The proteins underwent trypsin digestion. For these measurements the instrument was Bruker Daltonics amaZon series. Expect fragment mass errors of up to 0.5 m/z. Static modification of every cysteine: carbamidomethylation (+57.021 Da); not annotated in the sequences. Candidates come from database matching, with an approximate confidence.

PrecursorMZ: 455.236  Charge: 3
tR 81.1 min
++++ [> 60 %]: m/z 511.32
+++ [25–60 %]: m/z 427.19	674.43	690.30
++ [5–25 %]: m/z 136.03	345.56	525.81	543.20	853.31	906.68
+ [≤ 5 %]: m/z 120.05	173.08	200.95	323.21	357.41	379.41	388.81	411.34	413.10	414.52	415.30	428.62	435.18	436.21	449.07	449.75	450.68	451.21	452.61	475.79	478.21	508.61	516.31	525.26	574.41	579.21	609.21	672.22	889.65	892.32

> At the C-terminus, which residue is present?
Lysine, i.e. K.

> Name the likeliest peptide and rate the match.
HFEEFYPPAVK (99%)

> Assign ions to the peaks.
120.05 [immonium F]; 136.03 [immonium Y]; 345.56 [b5++]; 411.34 [y7++]; 427.19 [b6++]; 511.32 [y5]; 543.20 [b4]; 609.21 [b10++]; 674.43 [y6]; 690.30 [b5]; 853.31 [b6]

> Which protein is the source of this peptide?
Sulfite reductase, dissimilatory-type, subunit beta (dsrB, A0A975GSN7), residues 25 to 35.